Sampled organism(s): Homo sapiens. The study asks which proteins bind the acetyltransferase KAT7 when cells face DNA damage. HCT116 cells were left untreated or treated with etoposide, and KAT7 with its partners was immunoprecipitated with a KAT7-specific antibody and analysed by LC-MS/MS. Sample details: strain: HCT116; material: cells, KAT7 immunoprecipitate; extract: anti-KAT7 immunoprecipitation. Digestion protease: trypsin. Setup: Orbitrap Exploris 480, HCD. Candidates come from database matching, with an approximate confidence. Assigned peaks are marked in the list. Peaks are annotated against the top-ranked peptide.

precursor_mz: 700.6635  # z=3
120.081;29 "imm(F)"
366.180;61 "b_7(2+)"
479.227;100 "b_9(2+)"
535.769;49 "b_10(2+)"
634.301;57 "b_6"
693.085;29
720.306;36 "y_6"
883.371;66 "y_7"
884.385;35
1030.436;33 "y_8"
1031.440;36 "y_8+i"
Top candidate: RPEHGGPPELFYDETEAR (very likely, 90%)
Mods: none | Molecular formula: C92H134N26O31 | Monoisotopic mass: 2098.9708 Da | Intensity explained: 88% | Cleavages seen: 6 of 17 | Source protein: 18S rRNA (guanine-N(7))-methyltransferase (BUD23, O43709) | Protein's organism: Homo sapiens | Precursor neutral mass: 2098.969 Da | Residues the ladder does not order: R1-G6, P8-E9, D13-R18